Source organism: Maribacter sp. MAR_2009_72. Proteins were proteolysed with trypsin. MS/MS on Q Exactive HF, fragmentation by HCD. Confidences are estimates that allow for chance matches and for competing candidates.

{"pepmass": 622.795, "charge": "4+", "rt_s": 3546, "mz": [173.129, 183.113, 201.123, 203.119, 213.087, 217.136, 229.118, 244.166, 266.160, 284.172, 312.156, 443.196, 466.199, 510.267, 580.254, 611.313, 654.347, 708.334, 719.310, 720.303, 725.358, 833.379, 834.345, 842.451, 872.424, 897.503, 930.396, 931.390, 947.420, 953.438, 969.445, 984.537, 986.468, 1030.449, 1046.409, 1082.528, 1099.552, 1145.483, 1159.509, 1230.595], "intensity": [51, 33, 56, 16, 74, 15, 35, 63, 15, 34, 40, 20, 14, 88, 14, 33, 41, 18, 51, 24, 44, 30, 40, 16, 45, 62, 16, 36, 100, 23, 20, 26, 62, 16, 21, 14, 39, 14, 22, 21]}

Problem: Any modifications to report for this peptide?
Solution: None to report.

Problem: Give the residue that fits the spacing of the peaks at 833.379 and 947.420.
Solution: Gap of 114.041 observed, consistent with residue mass 114.043 for asparagine (N).

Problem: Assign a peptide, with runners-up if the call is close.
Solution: LDFDRDANPDVMLNFNTPEHK
Confidence in the match: very high

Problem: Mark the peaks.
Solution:
  947.420 b8
  510.267 y4
  213.087 int PD
  986.468 y8
  201.123 a2
  872.424 y7
  725.358 y6
  312.156 int PDV
  1099.552 y9
  229.118 b2
  284.172 y2
  611.313 y5
  833.379 b7
  1159.509 b10
  1230.595 y10
  443.196 int PDVM
  969.445 y8-NH3
  708.334 y6-NH3
  930.396 b8-NH3
  266.160 y2-H2O
  580.254 b10²⁺
  1082.528 y9-NH3

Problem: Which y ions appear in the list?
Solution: y2, y4, y5, y6, y7, y8, y9 and y10.

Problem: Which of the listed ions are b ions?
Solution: b2, b7, b8 and b10.

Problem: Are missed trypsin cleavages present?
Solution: The chain stayed uncut after R5, which makes 1.

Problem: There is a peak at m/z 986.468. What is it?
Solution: It is y8 at m/z 986.468: the last 8 residues (NFNTPEHK), charge 1+.